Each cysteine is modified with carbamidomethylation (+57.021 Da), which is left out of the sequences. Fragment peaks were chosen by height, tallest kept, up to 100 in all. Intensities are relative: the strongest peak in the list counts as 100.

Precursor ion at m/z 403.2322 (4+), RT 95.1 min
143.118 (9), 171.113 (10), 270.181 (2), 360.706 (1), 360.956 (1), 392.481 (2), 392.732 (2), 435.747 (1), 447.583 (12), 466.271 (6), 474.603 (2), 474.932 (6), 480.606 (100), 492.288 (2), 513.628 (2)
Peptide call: AVVGEK(carb)IMHDVIKK, 0.25 or (carb)-AVVGEKIMHDVIKK, 0.10
The peaks do not settle the modification site.
Precursor neutral mass: 1608.900 Da
Matched peaks under the best match: 143.118 a2, 171.113 b2, 270.181 b3, 360.706 y12^4, 360.956 y12^4 iso1, 435.747 y7^2, 447.583 y11^3, 480.606 y12^3, 492.288 y8^2, 513.628 y13^3

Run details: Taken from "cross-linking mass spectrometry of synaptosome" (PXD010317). Sample from Mus musculus. Recorded for this sample: run type: fraction series; strain: C57BL/6; material: hippocampus; extract: synaptosome fraction; treatment: DSSO cross-linking; fraction: SCX fraction 18. The proteins had been digested by trypsin. Instrument and fragmentation method: LTQ Orbitrap Elite, CID.